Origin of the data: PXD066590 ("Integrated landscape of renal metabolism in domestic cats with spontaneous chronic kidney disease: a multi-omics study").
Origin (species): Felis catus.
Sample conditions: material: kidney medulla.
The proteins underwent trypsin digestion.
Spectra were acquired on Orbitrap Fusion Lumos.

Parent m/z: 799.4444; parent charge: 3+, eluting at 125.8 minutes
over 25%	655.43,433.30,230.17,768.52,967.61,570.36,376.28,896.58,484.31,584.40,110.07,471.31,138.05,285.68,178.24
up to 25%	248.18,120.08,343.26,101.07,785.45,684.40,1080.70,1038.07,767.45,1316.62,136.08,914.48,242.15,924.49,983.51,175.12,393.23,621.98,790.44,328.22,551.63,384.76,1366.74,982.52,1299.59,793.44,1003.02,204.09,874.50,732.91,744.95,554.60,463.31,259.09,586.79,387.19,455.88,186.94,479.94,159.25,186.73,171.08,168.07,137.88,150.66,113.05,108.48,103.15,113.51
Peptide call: (+229.16)-LQLALQALGSEEETNHGK(+229.16)
Est. probability: 0.99
Mods: a TMT 6/10/11-plex tag on the N-terminus and a TMT 6/10/11-plex tag on K18; Elemental formula: C98[13C]8H176N26[15N]2O34; Calculated mass: 2395.3113 Da; Error: +0.0 ppm; Protein: SAM domain-containing protein (PPFIBP1, A0ABI7XI43); Residues: 725-742; Taxon: Felis catus; Precursor neutral mass: 2395.311 Da; Stretches of unproven order: G9-S10
Peak annotations:
Q immonium	101.07
H immonium	110.07
cleaved tag	230.17
int(QL)	242.15
int(EE)	259.09
y3²⁺	285.68
b1	343.26
y1	376.28
y5²⁺	393.23
y2	433.30
b2	471.31
y3	570.36
b3	584.40
y8²⁺	586.79
b4	655.43
y4	684.40
b5	768.52
y5	785.45
prec-H2O³⁺	793.44
b6	896.58
y6	914.48
b7	967.61
b16²⁺	982.52
b8	1080.70
y10-NH3	1299.59
y10	1316.62